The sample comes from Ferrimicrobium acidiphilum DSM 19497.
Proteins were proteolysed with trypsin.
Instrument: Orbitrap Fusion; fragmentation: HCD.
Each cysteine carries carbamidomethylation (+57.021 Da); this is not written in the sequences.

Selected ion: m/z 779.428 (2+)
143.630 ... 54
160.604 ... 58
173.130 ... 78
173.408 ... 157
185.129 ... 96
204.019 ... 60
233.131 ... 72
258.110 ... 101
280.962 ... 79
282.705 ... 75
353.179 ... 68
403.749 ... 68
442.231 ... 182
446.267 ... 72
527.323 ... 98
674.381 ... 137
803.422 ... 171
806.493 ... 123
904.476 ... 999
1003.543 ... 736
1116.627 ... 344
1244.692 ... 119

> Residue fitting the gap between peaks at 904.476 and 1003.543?
They sit 99.067 apart, and that matches valine (V) (residue mass 99.068).

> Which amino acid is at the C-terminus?
Arginine (R)

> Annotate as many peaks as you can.
y(4) 446.267, y(6) 674.381, y(7) 803.422, y(8) 904.476, y(9) 1003.543, y(10) 1116.627, y(11) 1244.692, b(2) 185.129, b(4) 442.231, internal EQ 258.110

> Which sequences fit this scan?
  LAEQLVTEVEAISR: 0.99

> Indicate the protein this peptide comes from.
Phosphoglucosamine mutase (glmM, A0A0D8FWV7), residues 427 to 440.

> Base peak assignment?
Peak m/z 904.476 -> y(8): the last 8 residues (TEVEAISR), charge 1+.